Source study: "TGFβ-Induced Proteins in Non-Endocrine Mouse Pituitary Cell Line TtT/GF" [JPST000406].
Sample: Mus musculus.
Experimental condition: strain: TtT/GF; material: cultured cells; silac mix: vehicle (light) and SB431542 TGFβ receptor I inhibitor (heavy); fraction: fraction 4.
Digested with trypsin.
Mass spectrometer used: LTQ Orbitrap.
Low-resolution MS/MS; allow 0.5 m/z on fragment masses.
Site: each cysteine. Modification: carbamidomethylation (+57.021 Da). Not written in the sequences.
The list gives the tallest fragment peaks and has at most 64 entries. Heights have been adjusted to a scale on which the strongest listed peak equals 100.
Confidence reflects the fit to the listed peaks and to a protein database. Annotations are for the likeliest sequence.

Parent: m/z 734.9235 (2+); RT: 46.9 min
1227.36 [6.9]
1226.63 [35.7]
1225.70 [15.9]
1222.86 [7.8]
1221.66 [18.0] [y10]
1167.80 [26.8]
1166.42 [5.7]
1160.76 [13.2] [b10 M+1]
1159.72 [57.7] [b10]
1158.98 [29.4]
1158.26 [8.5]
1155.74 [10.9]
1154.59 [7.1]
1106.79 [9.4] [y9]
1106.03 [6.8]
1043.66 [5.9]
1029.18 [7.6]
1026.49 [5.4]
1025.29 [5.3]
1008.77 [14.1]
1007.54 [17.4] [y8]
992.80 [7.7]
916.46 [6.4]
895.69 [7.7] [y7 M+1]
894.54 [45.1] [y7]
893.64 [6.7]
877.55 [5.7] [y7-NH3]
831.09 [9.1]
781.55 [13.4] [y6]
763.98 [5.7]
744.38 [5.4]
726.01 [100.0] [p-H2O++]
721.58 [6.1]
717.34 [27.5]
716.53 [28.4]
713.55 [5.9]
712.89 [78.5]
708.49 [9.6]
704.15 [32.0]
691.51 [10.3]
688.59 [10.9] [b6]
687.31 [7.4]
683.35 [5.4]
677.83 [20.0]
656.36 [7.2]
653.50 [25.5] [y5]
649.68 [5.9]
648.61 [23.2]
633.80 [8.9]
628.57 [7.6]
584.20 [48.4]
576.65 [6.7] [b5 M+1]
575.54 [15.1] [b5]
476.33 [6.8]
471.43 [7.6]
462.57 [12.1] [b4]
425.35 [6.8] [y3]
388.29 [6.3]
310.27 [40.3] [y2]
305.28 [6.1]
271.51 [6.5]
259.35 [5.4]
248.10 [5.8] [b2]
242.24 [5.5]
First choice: LK[+6.0201]DVLLQVEDER[+6.0201]
ID confidence: very strong
Modified residues: a heavy SILAC label on K2 and a heavy SILAC label on R12 | Elemental formula: C51[13C]12H109N17O22 | Observed mass: 1467.832 Da | Order not shown by the fragments: L1-K2, V8-E9, E11-R12